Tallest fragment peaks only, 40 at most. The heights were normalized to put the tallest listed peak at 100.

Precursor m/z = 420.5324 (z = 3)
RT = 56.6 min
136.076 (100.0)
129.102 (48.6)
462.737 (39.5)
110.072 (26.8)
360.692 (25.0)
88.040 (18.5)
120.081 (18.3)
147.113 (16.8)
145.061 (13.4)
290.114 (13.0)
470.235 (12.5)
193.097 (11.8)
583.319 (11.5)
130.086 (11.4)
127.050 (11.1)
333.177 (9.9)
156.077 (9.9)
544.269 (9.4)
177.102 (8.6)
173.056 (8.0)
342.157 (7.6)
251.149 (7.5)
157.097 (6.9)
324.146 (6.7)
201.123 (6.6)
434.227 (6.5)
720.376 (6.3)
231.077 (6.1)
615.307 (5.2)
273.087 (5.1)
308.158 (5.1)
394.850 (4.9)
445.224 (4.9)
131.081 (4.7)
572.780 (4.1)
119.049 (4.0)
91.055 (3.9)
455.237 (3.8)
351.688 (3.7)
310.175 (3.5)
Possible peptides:
  N[Deamidated]GYGFHLHGEK [0.99]
Modified residues: deamidation on N1 | Formula: C57H78N16O17 | Theoretical neutral mass: 1258.5731 Da | Error: +1.8 ppm | Backbone bonds with an ion: 9 of 10 | Source protein: Na(+)/H(+) exchange regulatory cofactor NHE-RF1 (NHERF1, O14745) | Residues: 22-32 | Taxon: Homo sapiens | Neutral mass: 1258.575 Da | Order not fixed by the main ion series: G9-E10
Peak annotations:
136.076 (100.0) imm. Y
129.102 (48.6) y1-H2O
462.737 (39.5) y8 2+
110.072 (26.8) imm. H
360.692 (25.0) y6 2+
88.040 (18.5) a1
120.081 (18.3) imm. F
147.113 (16.8) y1
145.061 (13.4) a2
290.114 (13.0) unknown
470.235 (12.5) y4
193.097 (11.8) unknown
583.319 (11.5) y5
130.086 (11.4) y1-NH3
127.050 (11.1) unknown
333.177 (9.9) y3
156.077 (9.9) unknown
544.269 (9.4) y9 2+
177.102 (8.6) unknown
173.056 (8.0) b2
342.157 (7.6) GFH internal
251.149 (7.5) HL internal
157.097 (6.9) unknown
324.146 (6.7) unknown
201.123 (6.6) unknown
434.227 (6.5) y7 2+
720.376 (6.3) y6
231.077 (6.1) unknown
615.307 (5.2) unknown
273.087 (5.1) unknown
308.158 (5.1) unknown
394.850 (4.9) unknown
445.224 (4.9) unknown
131.081 (4.7) unknown
572.780 (4.1) y10 2+
119.049 (4.0) unknown
91.055 (3.9) unknown
455.237 (3.8) GFHL internal
351.688 (3.7) y6-H2O 2+
310.175 (3.5) unknown

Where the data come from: The sample originates from Homo sapiens. The sample: material: peripheral blood mononuclear cell nuclear extract; treatment: none (nuclear proteome); extract: nuclear extract, FASP digest; method: label-free, SAX fractionation; fraction: SAX pH 8. Fragmentation | HCD.